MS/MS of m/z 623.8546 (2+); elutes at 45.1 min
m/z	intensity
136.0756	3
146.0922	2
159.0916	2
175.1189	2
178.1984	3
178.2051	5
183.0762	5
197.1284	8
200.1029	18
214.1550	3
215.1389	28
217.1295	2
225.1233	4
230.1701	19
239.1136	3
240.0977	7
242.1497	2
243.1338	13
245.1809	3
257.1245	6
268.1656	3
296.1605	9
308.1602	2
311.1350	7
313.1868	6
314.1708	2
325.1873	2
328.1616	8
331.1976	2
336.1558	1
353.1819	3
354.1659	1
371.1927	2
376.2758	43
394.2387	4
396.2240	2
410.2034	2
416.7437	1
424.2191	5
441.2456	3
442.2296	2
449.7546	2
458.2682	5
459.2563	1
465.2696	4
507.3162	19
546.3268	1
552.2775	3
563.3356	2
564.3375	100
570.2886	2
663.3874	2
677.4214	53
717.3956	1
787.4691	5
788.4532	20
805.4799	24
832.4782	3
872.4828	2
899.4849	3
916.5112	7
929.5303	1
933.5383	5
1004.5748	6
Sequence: EIAQQLGMK[TMT6plex]
Assignment confidence: 99%
Mods: a TMT 6/10/11-plex tag on K9; Elemental formula: C51[13C]4H96N13[15N]O16S; Precursor error: -0.6 ppm; Share of listed intensity explained: 79%; Bond coverage: 7 of 8; Taxon: Mus musculus; Neutral mass: 1245.695 Da; Stretches of unproven order: E1-I2
Assigned peaks: 376.28 y1; 507.32 y2; 564.34 y3; 677.42 y4; 805.48 y5; 933.54 y6; 1004.57 y7; 243.13 b2; 314.17 b3; 442.23 b4; 570.29 b5; 546.33 y3-H2O; 788.45 y5-NH3; 916.51 y6-NH3; 225.12 b2-H2O; 296.16 b3-H2O; 424.22 b4-H2O; 552.28 b5-H2O; 215.14 a2; 200.10 internal-AQ; 214.16 internal-QL-CO; 242.15 internal-QL; 257.12 internal-QQ; 313.19 internal-IAQ; 328.16 internal-AQQ; 441.25 internal-IAQQ; 230.17 tag ion

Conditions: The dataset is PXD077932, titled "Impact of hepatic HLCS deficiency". The biological source of the sample is Mus musculus. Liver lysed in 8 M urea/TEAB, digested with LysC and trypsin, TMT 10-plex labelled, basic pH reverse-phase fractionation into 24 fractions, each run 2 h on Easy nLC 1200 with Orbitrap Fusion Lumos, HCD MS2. The sample: run type: fraction series; material: liver; genotype: Hlcs floxed; time: 24 h fasted; tmt mix: eGFP-injected control and iCre-injected Hlcs liver knockout; fraction: 15. Proteolysis was carried out with trypsin. Spectra from Orbitrap Fusion Lumos, fragmentation method HCD.